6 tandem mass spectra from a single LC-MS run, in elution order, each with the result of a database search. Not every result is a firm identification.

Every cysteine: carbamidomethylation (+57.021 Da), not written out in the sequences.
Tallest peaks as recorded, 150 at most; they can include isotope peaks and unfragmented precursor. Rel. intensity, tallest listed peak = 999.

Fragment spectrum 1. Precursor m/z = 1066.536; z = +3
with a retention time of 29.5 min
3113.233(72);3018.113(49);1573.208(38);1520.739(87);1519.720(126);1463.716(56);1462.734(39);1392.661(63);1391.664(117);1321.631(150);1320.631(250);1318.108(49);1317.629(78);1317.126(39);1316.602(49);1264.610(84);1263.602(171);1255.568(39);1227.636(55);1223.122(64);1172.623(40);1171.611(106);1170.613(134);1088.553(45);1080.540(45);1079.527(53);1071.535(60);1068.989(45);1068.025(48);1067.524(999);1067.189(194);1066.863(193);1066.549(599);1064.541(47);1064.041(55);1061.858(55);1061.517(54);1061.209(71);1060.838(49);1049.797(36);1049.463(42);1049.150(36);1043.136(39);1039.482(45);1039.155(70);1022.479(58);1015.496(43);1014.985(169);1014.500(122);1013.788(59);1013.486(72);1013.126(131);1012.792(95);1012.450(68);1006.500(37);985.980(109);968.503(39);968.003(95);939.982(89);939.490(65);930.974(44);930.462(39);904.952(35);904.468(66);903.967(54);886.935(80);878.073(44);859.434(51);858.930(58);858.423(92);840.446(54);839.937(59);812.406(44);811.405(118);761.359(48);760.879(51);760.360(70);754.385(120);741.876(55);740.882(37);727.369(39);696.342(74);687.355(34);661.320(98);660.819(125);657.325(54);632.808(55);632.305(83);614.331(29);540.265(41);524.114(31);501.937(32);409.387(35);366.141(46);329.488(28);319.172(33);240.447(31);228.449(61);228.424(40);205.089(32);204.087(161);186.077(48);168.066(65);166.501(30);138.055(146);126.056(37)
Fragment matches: 319.172 y3 | 540.265 y12++ | 632.305 y14++ | 632.808 y14++ 13C | 657.325 y7 | 660.819 y15++ | 661.320 y15++ 13C | 696.342 y16++ | 741.876 b16++ | 754.385 y8 | 760.360 y18++ | 811.405 y9 | 812.406 y9 13C | 839.937 b18++ | 858.423 y20++ | 858.930 y20++ 13C | 859.434 y20++ 13C2 | 886.935 y21++ | 903.967 b20++ | 904.468 b20++ 13C | 939.490 b21++ | 968.003 b22++ | 968.503 b22++ 13C | 1013.486 y24-H2O++ | 1022.479 y24++ | 1061.517 y12-H2O | 1079.527 y12 | 1080.540 y12 13C | 1088.553 b25++ | 1263.602 y14 | 1264.610 y14 13C | 1320.631 y15 | 1321.631 y15 13C | 1391.664 y16 | 1392.661 y16 13C | 1519.720 y18
Possible identities: {"GTKGP(ox)KGENGIVGP(ox)TGPVGAAGPSGPNGPP(ox)GPAGSR": "30%"}
Measured neutral mass: 3196.586 Da

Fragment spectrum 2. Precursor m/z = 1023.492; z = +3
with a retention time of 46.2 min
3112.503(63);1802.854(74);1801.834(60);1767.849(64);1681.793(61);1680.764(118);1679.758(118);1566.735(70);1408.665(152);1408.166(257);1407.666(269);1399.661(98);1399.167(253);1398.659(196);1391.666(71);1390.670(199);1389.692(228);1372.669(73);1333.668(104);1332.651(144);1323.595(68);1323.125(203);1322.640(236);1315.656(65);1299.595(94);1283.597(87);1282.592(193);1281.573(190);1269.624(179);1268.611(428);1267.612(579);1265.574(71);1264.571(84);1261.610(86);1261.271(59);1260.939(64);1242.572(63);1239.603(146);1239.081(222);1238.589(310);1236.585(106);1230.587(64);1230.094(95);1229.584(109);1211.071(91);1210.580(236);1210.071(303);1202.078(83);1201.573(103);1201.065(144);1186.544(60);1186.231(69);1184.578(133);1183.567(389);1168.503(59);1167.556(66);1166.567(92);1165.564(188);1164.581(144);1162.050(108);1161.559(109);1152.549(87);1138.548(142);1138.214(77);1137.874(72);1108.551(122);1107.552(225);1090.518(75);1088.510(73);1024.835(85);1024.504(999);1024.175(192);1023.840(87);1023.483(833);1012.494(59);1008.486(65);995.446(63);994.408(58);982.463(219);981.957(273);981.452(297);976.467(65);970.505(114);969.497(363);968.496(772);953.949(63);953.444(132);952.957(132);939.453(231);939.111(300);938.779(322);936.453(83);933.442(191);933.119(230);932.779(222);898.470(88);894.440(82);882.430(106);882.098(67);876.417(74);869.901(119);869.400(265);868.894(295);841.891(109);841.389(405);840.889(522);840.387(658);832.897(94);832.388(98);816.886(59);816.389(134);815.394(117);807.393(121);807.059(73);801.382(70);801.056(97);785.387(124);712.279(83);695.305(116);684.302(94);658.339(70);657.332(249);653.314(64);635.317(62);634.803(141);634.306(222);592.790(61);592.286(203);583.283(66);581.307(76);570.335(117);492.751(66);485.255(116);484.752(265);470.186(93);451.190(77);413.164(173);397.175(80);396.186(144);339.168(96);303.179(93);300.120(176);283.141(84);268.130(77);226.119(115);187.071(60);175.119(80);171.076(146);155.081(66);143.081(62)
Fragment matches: 155.081 b2 | 175.119 y1 | 226.119 int. GPA | 268.130 int. P(ox)GP | 283.141 b3 | 300.120 int. P(ox)GE | 303.179 y3 | 339.168 int. PAGP(ox) | 413.164 int. P(ox)P(ox)GE | 470.186 int. P(ox)GEP(ox)G | 484.752 y10++ | 485.255 y10++ 13C | 570.335 y6 | 581.307 b6 | 634.306 y13++ | 634.803 y13++ 13C | 840.387 y17++ | 840.889 y17++ 13C | 841.389 y17++ 13C2 | 841.891 y17++ 13C3 | 868.894 y18++ | 869.400 y18++ 13C | 869.901 y18++ 13C2 | 876.417 b9-H2O | 894.440 b9 | 933.442 b10-H2O | 952.957 y20++ | 968.496 y10 | 969.497 y10 13C | 970.505 y10 13C2 | 981.452 y21++ | 981.957 y21++ 13C | 982.463 y21++ 13C2 | 1008.486 b11 | 1023.483 prec+++ | 1090.518 b12-NH3 | 1107.552 b12 | 1108.551 b12 13C | 1164.581 b13 | 1267.612 y13 | 1268.611 y13 13C | 1269.624 y13 13C2 | 1299.595 y28-H2O++ | 1315.656 b15-NH3 | 1332.651 b15 | 1372.669 b16-NH3 | 1389.692 b16 | 1566.735 y16 | 1679.758 y17 | 1680.764 y17 13C | 1801.834 b20
Possible identities: {"GPQGLQGQQGGVGPAGP(ox)P(ox)GEP(ox)GEP(ox)GPMGPIGAR": "30%", "GPQGLQGQQGGVGPAGP(ox)P(ox)GEP(ox)GEPGPM(ox)GPIGAR": "5%"}
The doubt is over which residue is modified.
Measured neutral mass: 3067.454 Da

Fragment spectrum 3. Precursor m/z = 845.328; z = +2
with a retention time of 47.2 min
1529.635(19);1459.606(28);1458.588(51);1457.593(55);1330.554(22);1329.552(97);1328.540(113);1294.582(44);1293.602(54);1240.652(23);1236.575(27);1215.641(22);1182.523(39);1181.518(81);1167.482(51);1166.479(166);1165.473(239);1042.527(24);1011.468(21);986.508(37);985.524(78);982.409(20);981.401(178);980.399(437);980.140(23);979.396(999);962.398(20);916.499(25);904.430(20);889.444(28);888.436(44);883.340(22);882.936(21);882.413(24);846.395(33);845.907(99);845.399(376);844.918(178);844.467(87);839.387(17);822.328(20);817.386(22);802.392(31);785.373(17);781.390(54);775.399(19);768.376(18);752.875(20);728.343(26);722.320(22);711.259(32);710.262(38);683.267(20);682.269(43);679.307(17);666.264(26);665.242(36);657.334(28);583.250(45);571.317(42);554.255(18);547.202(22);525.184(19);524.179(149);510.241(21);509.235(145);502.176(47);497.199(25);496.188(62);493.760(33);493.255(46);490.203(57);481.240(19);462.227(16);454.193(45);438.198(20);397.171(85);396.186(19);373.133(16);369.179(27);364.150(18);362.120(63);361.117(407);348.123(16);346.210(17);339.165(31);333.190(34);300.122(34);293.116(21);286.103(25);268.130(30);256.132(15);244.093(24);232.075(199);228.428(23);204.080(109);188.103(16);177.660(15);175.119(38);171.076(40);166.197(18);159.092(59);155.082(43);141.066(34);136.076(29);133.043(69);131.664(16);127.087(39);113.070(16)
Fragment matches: 133.043 a1 | 136.076 imm(Y) | 159.092 imm(W) | 175.119 y1 | 204.080 a2 | 232.075 b2 | 293.116 int. EY | 333.190 y3 | 361.117 b3 | 362.120 b3 13C | 364.150 int. AEY | 462.227 y4 | 490.203 y8++ | 496.188 a4 | 524.179 b4 | 525.184 b4 13C | 583.250 y9++ | 682.269 a5 | 683.267 a5 13C | 710.262 b5 | 722.320 y6 | 979.396 y8 | 980.399 y8 13C | 981.401 y8 13C2 | 982.409 y8 13C3 | 1165.473 y9 | 1166.479 y9 13C | 1167.482 y9 13C2 | 1328.540 y10 | 1329.552 y10 13C | 1330.554 y10 13C2 | 1457.593 y11 | 1458.588 y11 13C
Possible identities: {"CAEYWPCMEEGTR via the M+1 peak": "99%"}
Bonds covered: 8 of 12
Measured neutral mass: 1688.641 Da (M+1 peak)

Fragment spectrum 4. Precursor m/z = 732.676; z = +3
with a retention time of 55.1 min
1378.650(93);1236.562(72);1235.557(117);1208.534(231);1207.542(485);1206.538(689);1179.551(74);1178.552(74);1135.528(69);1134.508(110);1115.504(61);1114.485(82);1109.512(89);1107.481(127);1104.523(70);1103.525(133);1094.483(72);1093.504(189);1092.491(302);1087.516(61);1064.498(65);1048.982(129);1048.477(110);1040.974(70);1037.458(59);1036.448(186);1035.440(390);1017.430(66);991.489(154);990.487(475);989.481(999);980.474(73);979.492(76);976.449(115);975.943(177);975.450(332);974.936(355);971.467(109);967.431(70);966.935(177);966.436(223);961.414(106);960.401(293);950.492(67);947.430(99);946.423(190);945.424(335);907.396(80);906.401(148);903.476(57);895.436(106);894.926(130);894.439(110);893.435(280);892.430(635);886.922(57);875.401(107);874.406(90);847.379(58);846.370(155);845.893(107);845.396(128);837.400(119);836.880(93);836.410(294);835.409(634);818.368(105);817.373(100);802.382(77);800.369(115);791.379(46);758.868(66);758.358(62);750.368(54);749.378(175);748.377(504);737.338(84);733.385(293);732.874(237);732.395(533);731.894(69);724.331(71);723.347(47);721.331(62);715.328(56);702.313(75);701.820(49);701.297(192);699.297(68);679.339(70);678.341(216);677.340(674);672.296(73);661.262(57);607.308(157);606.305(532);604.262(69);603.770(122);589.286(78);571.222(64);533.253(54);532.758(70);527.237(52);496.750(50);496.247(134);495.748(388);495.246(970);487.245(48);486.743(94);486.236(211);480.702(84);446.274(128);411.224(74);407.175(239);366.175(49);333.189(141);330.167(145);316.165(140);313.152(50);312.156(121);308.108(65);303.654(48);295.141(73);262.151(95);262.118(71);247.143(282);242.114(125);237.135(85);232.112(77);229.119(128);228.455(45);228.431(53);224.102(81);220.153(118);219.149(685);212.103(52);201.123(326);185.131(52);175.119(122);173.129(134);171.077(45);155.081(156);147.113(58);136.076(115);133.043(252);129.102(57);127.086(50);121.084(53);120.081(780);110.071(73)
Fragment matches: 110.071 imm(H) | 120.081 imm(F) | 121.084 imm(F) 13C | 127.086 int. PG-CO | 133.043 imm(C(cam)) | 155.081 int. PG | 175.119 y1 | 212.103 int. NP | 219.149 a2 | 220.153 a2 13C | 224.102 int. PGS-H2O | 242.114 int. PGS | 247.143 b2 | 262.118 int. FN | 262.151 y2 | 295.141 y5-NH3++ | 303.654 y5++ | 308.108 int. FC | 313.152 int. PGSA | 316.165 y3-NH3 | 330.167 y6-H2O++ | 333.189 y3 | 366.175 y7-NH3++ | 407.175 b3 | 446.274 y4 | 486.236 y10-H2O++ | 495.246 y10++ | 495.748 y10++ 13C | 496.247 y10++ 13C2 | 496.750 y10++ 13C3 | 603.770 b11++ | 606.305 y5 | 607.308 y5 13C | 672.296 b13-NH3++ | 677.340 y6 | 678.341 y6 13C | 679.339 y6 13C2 | 715.328 b14-H2O++ | 724.331 b14++ | 748.377 y7 | 749.378 y7 13C | 758.358 y15++ | 817.373 b7 | 835.409 y8 | 836.410 y8 13C | 836.880 y17-NH3++ | 845.396 y17++ | 845.893 y17++ 13C | 875.401 y9-NH3 | 892.430 y9 | 893.435 y9 13C | 894.439 y9 13C2 | 894.926 y18++ | 895.436 y9 13C3 | 945.424 b9 | 946.423 b9 13C | 947.430 b9 13C2 | 966.436 y19-NH3++ | 966.935 y19-NH3++ 13C | 967.431 y19-NH3++ 13C2 | 971.467 y10-H2O | 974.936 y19++ | 989.481 y10 | 990.487 y10 13C | 991.489 y10 13C2 | 1048.477 y20++ | 1048.982 y20++ 13C | 1064.498 a10 | 1092.491 b10 | 1093.504 b10 13C | 1103.525 y11 | 1104.523 y11 13C | 1206.538 b11 | 1207.542 b11 13C | 1378.650 y14
Possible identities: {"VFCVSSHGAFNPGSAACLASR via the M+1 peak": "99%"}
Bonds covered: 18 of 20
Measured neutral mass: 2195.006 Da (M+1 peak)

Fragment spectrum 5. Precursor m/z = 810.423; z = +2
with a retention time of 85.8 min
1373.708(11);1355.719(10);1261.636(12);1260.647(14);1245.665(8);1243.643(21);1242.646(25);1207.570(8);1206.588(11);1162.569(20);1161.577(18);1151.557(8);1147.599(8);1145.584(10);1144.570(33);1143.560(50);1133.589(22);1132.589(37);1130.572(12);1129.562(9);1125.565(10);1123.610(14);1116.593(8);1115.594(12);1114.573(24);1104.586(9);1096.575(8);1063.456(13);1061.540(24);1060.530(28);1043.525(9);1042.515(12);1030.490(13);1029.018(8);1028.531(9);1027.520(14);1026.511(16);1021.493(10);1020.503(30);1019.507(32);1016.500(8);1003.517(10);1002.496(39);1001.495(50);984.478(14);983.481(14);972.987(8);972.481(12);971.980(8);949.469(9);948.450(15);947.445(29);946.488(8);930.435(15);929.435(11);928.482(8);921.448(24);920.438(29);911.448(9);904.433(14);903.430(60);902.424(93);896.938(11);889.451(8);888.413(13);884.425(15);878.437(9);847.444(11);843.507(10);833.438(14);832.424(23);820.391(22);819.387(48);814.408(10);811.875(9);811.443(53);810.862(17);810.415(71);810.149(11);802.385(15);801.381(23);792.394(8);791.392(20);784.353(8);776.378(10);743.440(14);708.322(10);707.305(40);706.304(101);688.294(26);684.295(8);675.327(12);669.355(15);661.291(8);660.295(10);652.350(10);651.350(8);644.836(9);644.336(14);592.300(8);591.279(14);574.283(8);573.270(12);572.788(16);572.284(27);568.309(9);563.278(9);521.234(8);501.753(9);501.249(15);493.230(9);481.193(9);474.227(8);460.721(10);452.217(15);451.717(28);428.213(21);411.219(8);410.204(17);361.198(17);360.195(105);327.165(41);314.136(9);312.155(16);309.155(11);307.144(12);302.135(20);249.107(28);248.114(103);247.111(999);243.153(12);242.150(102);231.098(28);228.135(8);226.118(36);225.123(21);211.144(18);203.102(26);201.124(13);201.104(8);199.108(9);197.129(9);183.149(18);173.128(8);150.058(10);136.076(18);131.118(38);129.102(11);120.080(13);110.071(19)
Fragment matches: 136.076 imm(Y) | 150.058 y1 | 173.128 int. TV-CO | 183.149 int. LP-CO | 201.124 int. TV | 203.102 int. TT | 211.144 int. LP | 225.123 b2-NH3 | 226.118 int. QP | 242.150 b2 | 243.153 b2 13C | 247.111 y2 | 248.114 y2 13C | 309.155 int. PQT-H2O | 327.165 int. PQT | 360.195 y3 | 361.198 y3 13C | 428.213 int. PQTT | 481.193 int. TTYD | 493.230 int. TYDI | 568.309 b5 | 591.279 int. PQTTY | 651.350 b6-H2O | 669.355 b6 | 706.304 int. PQTTYD | 707.305 int. PQTTYD 13C | 810.415 prec++ | 814.408 b7-H2O | 832.424 b7 | 929.435 b8-H2O | 947.445 b8 | 948.450 b8 13C | 1042.515 b9-H2O | 1043.525 b9-H2O 13C | 1060.530 b9 | 1061.540 b9 13C | 1133.589 a10 | 1143.560 b10-H2O | 1144.570 b10-H2O 13C | 1161.577 b10 | 1242.646 b11-H2O | 1243.643 b11-H2O 13C | 1260.647 b11 | 1355.719 b12-H2O
Possible identities: {"LQPQTTYDITVLPM": "99%"}
Bonds covered: 10 of 13
Measured neutral mass: 1618.831 Da

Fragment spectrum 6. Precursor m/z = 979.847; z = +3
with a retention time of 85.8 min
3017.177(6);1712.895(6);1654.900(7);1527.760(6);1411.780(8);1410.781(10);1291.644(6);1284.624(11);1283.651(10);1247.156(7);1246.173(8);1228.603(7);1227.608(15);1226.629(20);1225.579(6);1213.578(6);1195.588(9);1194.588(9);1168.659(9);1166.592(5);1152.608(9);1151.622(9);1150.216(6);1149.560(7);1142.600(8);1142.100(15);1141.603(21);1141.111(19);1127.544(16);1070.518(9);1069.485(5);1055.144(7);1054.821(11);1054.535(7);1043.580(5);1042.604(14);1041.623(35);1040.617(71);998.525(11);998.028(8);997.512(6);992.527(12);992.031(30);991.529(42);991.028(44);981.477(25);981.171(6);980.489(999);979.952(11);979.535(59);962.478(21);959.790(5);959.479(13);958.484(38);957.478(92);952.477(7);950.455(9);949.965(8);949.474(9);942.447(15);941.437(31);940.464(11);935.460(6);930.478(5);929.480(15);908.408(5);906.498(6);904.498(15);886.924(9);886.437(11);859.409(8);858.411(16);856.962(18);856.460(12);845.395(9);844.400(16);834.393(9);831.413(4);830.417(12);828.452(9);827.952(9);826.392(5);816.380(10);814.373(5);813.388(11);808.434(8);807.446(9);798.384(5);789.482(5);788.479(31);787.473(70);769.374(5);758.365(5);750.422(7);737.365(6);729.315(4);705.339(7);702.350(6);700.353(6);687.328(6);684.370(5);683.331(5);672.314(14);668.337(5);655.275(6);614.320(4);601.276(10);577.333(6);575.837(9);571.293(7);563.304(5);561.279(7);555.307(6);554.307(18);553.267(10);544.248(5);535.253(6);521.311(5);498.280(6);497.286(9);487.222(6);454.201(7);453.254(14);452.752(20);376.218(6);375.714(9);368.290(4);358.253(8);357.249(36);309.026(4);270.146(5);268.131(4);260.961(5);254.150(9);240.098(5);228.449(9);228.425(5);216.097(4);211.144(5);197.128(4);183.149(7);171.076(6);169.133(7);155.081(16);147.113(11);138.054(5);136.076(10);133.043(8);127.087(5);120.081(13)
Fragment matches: 120.081 imm(F) | 127.087 int. PG-CO | 136.076 imm(Y) | 147.113 y1 | 155.081 int. PG | 169.133 a2 | 171.076 int. P(ox)G | 183.149 int. PL-CO | 197.128 b2 | 211.144 int. PL | 254.150 b3 | 270.146 int. P(ox)GV | 357.249 y3 | 358.253 y3 13C | 521.311 int. PGVPLG | 535.253 b8-H2O | 553.267 b8 | 577.333 y5 | 700.353 b9 | 769.374 b10-H2O | 787.473 y7 | 788.479 y7 13C | 789.482 y7 13C2 | 826.392 b11-H2O | 827.952 y16++ | 828.452 y16++ 13C | 844.400 b11 | 856.460 y17++ | 856.962 y17++ 13C | 929.480 a12 | 930.478 a12 13C | 957.478 b12 | 958.484 b12 13C | 959.479 b12 13C2 | 991.028 y20++ | 991.529 y20++ 13C | 992.031 y20++ 13C2 | 992.527 y20++ 13C3 | 1040.617 y10 | 1041.623 y10 13C | 1070.518 b13 | 1127.544 b14 | 1168.659 y11 | 1226.629 b15 | 1283.651 b16 | 1410.781 y14 | 1411.780 y14 13C | 1527.760 b18 | 1654.900 y16
Possible identities: {"VPGGGGGAFSGIP(ox)GVGPFGGQQPGVPLGYPIK": "70%"}
Measured neutral mass: 2936.519 Da

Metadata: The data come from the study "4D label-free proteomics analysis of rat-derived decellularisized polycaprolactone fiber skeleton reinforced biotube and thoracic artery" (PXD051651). The specimen is from Rattus norvegicus. The study profiles the proteins in two decellularized rat-derived scaffolds to judge their capacity to induce vascular regeneration as vascular grafts. It compares a decellularized polycaprolactone fiber skeleton reinforced biotube with decellularized thoracic artery using label-free proteomics. Proteins were subjected to digestion with trypsin. The measurements used Orbitrap Fusion as the mass spectrometer and HCD for fragmentation.